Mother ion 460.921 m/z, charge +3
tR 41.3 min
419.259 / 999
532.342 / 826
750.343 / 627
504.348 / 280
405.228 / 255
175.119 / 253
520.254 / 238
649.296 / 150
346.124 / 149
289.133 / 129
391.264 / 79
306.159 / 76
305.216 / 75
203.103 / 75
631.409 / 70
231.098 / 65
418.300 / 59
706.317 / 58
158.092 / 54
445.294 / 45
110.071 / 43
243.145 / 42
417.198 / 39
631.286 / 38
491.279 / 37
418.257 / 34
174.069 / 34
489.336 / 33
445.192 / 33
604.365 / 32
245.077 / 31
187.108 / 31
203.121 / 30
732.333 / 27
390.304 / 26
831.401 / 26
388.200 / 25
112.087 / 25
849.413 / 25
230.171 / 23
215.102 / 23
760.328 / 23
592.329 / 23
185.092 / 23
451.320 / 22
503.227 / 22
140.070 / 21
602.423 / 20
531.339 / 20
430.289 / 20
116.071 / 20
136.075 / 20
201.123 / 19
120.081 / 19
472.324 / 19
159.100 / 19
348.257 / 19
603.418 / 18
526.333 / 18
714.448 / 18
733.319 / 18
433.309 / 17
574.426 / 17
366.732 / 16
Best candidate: [+304.2071]-NLVTEDVMR
Conf.: almost certain, 99%
Molecular formula: C52[13C]7H102N14[15N]2O19S | Monoisotopic mass: 1379.7403 Da | Matched intensity: 84% | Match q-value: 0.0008 | Protein: Glucose-6-phosphate isomerase (GPI, P06744) | Position in protein: 58-66
Labelled peaks: b1 (419.259), b2 (532.342), y6 (750.343), a2 (504.348), y3 (405.228), y1 (175.119), y4 (520.254), y5 (649.296), TED internal (346.124), y2-NH3 (289.133), a1 (391.264), y2 (306.159), intact tag (305.216), TE-CO internal (203.103), b3 (631.409), TE internal (231.098), y1-NH3 (158.092), y5-H2O (631.286), VTED internal (445.192), ED internal (245.077), DV-CO internal (187.108), y6-H2O (732.333), y7-H2O (831.401), y3-NH3 (388.200), Imm-R-NH3 (112.087), y7 (849.413), DV internal (215.102), y4-NH3 (503.227), VT internal (201.123), a3 (603.418), b4-H2O (714.448), y6-NH3 (733.319)

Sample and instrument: Species: Homo sapiens. Experimental condition: material: cells. Digestion enzyme: trypsin. Fragmentation was done with HCD.